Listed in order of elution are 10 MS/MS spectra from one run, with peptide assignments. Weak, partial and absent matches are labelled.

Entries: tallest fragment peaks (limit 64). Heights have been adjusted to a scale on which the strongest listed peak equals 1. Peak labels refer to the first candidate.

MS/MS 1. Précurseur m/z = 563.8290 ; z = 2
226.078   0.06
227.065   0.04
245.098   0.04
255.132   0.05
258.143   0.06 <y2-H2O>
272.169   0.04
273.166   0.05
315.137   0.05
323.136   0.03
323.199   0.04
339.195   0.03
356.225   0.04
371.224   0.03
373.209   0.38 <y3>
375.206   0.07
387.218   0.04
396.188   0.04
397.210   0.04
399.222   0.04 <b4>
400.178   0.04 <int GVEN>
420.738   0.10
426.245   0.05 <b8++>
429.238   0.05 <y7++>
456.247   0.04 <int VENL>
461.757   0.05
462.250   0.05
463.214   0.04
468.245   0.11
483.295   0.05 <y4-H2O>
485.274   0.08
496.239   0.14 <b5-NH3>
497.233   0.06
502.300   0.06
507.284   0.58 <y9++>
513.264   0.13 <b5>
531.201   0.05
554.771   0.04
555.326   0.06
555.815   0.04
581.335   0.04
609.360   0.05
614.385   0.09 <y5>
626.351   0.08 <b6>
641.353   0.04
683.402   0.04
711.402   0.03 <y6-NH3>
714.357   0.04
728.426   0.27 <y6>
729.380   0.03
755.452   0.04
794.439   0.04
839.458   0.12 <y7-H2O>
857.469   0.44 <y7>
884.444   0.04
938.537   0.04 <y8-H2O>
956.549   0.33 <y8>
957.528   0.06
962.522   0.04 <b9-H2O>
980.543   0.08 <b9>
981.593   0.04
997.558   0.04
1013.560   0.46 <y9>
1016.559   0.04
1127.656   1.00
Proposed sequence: IGVENLKPEK
Posterior probability: 99%
Explained intensity: 54%
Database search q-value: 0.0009

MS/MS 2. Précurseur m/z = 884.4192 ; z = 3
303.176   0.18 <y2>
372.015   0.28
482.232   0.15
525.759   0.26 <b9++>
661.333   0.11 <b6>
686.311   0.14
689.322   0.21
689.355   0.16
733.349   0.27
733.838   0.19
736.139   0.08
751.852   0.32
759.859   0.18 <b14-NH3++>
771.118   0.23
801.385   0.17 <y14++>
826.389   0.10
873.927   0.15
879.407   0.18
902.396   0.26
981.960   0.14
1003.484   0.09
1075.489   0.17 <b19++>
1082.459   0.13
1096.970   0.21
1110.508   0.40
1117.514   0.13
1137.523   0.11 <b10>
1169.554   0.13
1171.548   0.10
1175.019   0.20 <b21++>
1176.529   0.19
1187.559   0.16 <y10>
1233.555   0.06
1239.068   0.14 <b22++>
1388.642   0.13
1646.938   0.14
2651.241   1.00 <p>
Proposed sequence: FKQDAANFQSQAQAN[Deamidated]GQQWAQQR
Posterior probability: 40%
Next best: FKQDAANFQSQAQANGQQWAQ[Deamidated]QR, 15%; FKQDAANFQSQAQANGQ[Deamidated]QWAQQR, 5%; FKQDAANFQSQAQANGQQWAQQ[Deamidated]R, 5%
The site of the modification is ambiguous.

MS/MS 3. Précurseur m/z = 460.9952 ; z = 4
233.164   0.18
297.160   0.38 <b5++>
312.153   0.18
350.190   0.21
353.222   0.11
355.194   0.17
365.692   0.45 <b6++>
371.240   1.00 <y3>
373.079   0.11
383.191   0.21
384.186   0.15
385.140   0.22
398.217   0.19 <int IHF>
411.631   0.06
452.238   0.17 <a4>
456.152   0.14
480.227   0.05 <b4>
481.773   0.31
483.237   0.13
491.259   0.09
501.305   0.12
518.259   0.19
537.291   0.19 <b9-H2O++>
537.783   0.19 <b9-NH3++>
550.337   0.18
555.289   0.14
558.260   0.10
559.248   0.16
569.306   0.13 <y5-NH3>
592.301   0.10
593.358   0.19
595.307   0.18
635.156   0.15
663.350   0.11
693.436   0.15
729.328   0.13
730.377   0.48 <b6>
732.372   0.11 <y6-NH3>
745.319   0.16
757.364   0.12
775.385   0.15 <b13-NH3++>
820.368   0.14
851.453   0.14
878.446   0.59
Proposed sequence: RGHEIHFITYSQPVR as its M+1 isotope
Posterior probability: 40%

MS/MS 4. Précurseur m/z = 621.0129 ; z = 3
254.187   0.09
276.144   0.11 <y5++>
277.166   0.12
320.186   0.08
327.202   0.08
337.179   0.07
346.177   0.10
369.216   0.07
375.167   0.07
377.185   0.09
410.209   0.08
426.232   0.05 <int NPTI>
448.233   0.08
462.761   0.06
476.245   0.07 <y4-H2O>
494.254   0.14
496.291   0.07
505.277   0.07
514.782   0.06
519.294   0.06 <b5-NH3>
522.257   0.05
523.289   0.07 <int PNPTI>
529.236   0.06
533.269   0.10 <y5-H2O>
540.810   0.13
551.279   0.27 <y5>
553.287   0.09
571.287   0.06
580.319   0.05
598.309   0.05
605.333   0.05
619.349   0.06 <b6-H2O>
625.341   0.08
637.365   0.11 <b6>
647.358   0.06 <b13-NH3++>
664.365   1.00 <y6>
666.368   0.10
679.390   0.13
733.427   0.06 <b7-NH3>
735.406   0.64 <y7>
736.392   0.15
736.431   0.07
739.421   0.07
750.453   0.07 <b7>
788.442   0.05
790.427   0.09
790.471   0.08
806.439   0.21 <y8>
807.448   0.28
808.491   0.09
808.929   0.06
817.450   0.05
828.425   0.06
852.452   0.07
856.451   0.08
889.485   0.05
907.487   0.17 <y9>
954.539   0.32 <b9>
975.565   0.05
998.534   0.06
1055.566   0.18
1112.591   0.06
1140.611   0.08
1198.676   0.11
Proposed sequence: VKPNPTIGFTAALGT[Dehydrated]TYK
Posterior probability: 20%
Next best: VKPNPTIGFTAALGTT[Dehydrated]YK, 20%
The site of the modification is ambiguous.

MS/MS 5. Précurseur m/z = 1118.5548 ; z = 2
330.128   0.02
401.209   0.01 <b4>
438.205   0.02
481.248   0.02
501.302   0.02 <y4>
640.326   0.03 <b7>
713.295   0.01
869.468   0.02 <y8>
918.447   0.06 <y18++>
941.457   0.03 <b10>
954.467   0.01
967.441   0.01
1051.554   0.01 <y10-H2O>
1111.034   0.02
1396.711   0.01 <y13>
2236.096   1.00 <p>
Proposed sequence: TDLAPAAAETPEEAPAAEEKPK
Posterior probability: 90%
Explained intensity: 91%
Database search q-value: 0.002

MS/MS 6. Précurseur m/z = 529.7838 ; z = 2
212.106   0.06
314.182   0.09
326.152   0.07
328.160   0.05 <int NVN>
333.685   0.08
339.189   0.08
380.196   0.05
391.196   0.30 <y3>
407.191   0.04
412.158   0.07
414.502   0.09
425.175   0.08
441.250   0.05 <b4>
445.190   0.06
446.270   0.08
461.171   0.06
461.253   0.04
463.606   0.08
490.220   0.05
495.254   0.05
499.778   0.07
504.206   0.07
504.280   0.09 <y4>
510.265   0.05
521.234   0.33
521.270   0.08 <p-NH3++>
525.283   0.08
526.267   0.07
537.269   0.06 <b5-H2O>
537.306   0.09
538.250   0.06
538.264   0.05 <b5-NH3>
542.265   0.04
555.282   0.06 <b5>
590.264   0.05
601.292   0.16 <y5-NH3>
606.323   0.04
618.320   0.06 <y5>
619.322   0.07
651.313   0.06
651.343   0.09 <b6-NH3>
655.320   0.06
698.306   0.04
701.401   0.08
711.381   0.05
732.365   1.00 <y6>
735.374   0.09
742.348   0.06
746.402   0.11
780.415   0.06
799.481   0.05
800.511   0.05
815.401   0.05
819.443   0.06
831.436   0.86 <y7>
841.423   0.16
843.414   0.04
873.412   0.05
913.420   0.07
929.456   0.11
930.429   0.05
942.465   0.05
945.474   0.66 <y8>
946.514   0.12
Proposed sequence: LNVNNLFD[Dehydrated]K
Posterior probability: 90%
Explained intensity: 50%
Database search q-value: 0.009

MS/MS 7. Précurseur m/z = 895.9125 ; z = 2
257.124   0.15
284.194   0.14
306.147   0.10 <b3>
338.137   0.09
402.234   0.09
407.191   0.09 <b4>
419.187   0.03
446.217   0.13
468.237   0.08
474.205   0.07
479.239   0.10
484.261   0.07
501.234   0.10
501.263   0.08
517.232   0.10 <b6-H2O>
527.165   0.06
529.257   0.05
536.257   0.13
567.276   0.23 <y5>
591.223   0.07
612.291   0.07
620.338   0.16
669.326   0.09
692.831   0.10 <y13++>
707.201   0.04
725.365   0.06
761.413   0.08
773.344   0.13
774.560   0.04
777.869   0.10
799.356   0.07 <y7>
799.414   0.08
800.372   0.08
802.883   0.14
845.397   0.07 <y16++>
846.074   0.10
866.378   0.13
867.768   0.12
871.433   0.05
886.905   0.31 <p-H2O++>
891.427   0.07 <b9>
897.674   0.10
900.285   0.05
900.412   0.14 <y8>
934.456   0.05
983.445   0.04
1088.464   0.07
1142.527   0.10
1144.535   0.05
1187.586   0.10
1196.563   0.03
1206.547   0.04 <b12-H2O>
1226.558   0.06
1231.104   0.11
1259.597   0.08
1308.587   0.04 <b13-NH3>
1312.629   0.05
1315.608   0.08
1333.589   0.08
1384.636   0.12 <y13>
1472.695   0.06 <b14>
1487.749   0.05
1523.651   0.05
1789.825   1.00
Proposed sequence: TFGTAGLENTMTTFN[Deamidated]GK
Posterior probability: 40%

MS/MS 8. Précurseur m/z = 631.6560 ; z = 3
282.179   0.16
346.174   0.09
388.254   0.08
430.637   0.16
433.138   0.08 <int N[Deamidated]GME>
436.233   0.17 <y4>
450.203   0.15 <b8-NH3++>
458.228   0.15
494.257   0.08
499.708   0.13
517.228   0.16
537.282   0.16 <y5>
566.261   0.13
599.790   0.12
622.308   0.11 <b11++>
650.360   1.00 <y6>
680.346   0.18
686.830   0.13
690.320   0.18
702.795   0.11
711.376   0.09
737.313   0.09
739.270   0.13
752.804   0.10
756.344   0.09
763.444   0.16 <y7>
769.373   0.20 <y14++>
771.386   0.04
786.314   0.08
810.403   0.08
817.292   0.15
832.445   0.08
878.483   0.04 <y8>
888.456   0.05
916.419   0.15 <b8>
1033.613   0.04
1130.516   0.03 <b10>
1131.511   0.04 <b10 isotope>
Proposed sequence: LKNQN[Deamidated]GMEVDIITFGGR
Posterior probability: 70%
Next best: LKN[Deamidated]QNGMEVDIITFGGR, 10%; LKNQ[Deamidated]NGMEVDIITFGGR, 5%
The site of the modification is ambiguous.

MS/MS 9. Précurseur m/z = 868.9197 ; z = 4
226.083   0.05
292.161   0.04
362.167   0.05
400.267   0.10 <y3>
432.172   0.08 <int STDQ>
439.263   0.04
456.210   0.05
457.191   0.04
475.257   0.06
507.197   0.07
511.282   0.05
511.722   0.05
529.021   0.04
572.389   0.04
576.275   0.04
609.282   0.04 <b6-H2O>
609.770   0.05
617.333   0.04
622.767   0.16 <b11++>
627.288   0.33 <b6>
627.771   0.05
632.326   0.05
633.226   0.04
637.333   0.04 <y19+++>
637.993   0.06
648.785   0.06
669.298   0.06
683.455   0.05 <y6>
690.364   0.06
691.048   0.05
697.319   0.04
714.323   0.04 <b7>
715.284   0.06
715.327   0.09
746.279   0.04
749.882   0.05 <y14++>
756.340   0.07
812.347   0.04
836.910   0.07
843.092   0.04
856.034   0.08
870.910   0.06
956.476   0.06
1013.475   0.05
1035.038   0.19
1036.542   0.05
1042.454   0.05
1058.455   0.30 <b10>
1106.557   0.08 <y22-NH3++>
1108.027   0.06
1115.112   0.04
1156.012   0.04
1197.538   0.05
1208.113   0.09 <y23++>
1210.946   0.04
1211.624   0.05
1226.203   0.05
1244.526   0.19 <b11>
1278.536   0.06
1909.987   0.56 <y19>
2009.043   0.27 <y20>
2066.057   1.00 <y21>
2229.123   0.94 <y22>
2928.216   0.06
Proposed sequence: HGGDIFSTDQWYGVGT[Dehydrated]GLTNETAGNNDLGIPKR
Posterior probability: 15%
Next best: HGGDIFSTDQWYGVGTGLT[Dehydrated]NETAGNNDLGIPKR, 15%
The site of the modification is ambiguous.

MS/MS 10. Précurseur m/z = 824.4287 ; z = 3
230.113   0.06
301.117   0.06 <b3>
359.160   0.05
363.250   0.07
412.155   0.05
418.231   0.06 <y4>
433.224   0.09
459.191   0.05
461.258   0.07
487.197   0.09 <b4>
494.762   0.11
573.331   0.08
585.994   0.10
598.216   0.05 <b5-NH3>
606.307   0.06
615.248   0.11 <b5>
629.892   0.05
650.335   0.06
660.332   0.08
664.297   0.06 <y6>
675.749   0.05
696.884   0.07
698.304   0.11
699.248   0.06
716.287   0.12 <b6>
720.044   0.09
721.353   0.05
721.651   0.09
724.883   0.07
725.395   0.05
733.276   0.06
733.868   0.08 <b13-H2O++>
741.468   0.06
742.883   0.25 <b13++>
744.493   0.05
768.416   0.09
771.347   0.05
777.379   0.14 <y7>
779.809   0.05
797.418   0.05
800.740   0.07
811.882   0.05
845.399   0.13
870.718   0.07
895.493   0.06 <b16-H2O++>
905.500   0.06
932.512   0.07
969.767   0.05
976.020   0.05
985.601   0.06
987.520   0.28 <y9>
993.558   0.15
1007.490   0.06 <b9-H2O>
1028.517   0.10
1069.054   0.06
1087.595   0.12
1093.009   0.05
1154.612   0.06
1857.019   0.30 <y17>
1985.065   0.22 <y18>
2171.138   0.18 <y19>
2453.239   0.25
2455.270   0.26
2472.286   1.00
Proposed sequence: N[Deamidated]GQWQTPVIKPYAPILMDPSSK
Posterior probability: 80%
Next best: NGQ[Deamidated]WQTPVIKPYAPILMDPSSK, 5%
The site of the modification is ambiguous.

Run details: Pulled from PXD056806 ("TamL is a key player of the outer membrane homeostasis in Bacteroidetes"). Taxon: Flavobacterium johnsoniae. Conditions of this sample: medium: CYE medium. The enzyme used for digestion was trypsin. Source instrument: timsTOF Pro.